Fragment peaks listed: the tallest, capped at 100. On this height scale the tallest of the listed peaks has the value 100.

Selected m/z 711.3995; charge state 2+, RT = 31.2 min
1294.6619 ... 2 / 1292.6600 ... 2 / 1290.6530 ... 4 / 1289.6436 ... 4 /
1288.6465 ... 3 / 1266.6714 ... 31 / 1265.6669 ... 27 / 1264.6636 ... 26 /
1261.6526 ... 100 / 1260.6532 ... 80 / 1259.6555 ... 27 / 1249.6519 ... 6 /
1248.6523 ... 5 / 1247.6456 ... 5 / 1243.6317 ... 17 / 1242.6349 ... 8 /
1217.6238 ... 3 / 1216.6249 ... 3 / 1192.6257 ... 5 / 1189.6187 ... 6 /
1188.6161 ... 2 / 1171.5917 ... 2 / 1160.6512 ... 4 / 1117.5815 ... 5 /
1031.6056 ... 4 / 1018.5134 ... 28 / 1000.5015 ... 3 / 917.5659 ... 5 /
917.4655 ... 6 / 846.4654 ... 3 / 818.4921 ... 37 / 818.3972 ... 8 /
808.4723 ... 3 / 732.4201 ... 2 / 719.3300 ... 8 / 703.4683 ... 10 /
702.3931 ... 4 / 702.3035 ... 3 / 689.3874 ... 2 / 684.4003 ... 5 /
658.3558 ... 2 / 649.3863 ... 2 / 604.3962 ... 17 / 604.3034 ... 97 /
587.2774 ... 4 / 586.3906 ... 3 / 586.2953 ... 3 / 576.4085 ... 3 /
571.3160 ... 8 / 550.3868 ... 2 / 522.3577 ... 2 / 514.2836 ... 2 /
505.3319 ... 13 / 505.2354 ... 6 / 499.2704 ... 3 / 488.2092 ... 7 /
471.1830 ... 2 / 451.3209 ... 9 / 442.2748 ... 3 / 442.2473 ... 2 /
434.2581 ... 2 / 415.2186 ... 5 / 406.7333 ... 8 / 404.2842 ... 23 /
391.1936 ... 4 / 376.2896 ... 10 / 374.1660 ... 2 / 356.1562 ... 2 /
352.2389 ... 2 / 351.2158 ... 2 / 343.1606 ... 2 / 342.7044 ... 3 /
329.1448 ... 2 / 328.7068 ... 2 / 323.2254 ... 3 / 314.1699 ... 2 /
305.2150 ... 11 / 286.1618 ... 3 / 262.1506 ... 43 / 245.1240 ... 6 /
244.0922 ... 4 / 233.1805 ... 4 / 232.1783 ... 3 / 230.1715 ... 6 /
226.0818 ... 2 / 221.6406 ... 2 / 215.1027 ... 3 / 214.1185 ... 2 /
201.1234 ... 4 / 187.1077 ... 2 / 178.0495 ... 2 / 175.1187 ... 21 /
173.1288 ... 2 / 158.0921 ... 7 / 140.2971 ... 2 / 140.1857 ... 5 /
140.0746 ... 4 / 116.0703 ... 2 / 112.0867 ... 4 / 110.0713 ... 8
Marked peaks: 112.0867 immonium R-NH3; 158.0921 y1-NH3+; 173.1288 internal TV-CO; 175.1187 y1+; 187.1077 internal VD-CO; 201.1234 internal TV; 214.1185 internal VN; 215.1027 internal VD; 226.0818 internal NE-H2O; 244.0922 internal NE; 245.1240 y2-NH3+; 262.1506 y2+; 305.2150 whole tag; 314.1699 internal VVD; 329.1448 internal DVN; 343.1606 internal VNE; 374.1660 y3-NH3+; 376.2896 a1+; 391.1936 y3+; 404.2842 b1+; 415.2186 internal TVVD; 488.2092 y4-NH3+; 505.2354 y4+; 505.3319 b2+; 576.4085 a3+; 586.2953 y5-H2O+; 586.3906 b3-H2O+; 587.2774 y5-NH3+; 604.3034 y5+; 604.3962 b3+; 702.3035 y6-NH3+; 702.3931 p-H2O++; 703.4683 b4+; 719.3300 y6+; 818.3972 y7+; 818.4921 b5+; 917.4655 y8+; 917.5659 b6+; 1000.5015 y9-H2O+; 1018.5134 y9+; 1031.6056 b7+; 1160.6512 b8+
Likeliest peptide: [TMTpro]-VTVVDVNESR
Reliability: 0.99
PTMs: a TMTpro tag on the N-terminus | Formula: C54[13C]7H105N15[15N]2O21 | Mass error: -0.1 ppm | Intensity explained: 47% | Bond coverage: 9 of 9 | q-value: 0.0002 | From protein: UDP-glucose 6-dehydrogenase (UGDH, O60701) | Taxon: Homo sapiens

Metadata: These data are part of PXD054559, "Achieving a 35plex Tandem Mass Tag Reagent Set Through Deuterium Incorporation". Species sampled: Homo sapiens. The digesting enzyme was trypsin. Fragmented using HCD.